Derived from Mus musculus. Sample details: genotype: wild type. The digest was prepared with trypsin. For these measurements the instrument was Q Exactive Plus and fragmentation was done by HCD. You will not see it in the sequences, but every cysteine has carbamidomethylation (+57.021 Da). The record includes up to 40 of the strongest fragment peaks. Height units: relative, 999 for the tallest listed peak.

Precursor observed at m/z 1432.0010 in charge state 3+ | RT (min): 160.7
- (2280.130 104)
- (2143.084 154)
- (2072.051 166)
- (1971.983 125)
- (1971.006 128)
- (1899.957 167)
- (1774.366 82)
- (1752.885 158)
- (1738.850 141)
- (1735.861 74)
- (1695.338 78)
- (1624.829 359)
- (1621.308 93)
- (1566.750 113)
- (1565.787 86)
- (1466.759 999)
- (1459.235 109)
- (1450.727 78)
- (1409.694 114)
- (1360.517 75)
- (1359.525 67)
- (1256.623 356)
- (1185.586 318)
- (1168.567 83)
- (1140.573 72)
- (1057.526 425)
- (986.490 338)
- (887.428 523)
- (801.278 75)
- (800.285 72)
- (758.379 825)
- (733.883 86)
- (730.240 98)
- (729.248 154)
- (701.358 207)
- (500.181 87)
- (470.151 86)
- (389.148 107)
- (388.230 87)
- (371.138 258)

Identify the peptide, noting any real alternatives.
EMQENDASMQNVVFDYLHATAFQGTPLAQAVEGPSENVR
Match confidence: secure

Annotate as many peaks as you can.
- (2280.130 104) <y22>
- (2143.084 154) <y21>
- (2072.051 166) <y20>
- (1971.983 125) <unassigned>
- (1971.006 128) <y19>
- (1899.957 167) <y18>
- (1774.366 82) <y33++>
- (1752.885 158) <y17>
- (1738.850 141) <y32++>
- (1735.861 74) <y17-NH3>
- (1695.338 78) <y31++>
- (1624.829 359) <y16>
- (1621.308 93) <y30-NH3++>
- (1566.750 113) <unassigned>
- (1565.787 86) <y29++>
- (1466.759 999) <y14>
- (1459.235 109) <y27++>
- (1450.727 78) <y27-NH3++>
- (1409.694 114) <y26++>
- (1360.517 75) <b12-NH3>
- (1359.525 67) <b12-H2O>
- (1256.623 356) <y12>
- (1185.586 318) <y11>
- (1168.567 83) <y11-NH3>
- (1140.573 72) <y22++>
- (1057.526 425) <y10>
- (986.490 338) <y9>
- (887.428 523) <y8>
- (801.278 75) <b7-NH3>
- (800.285 72) <b7-H2O>
- (758.379 825) <y7>
- (733.883 86) <y14++>
- (730.240 98) <b6-NH3>
- (729.248 154) <b6-H2O>
- (701.358 207) <y6>
- (500.181 87) <b4-H2O>
- (470.151 86) <unassigned>
- (389.148 107) <b3>
- (388.230 87) <y3>
- (371.138 258) <b3-H2O>

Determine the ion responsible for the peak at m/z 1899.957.
For m/z 1899.957, the assignment is y18: the last 18 residues (FQGTPLAQAVEGPSENVR), charge 1+.

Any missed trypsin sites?
There are none.

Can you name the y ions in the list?
y3, y6, y7, y8, y9, y10, y11, y12, y14, y16, y17, y18, y19, y20, y21, y22, y26, y27, y29, y31, y32 and y33.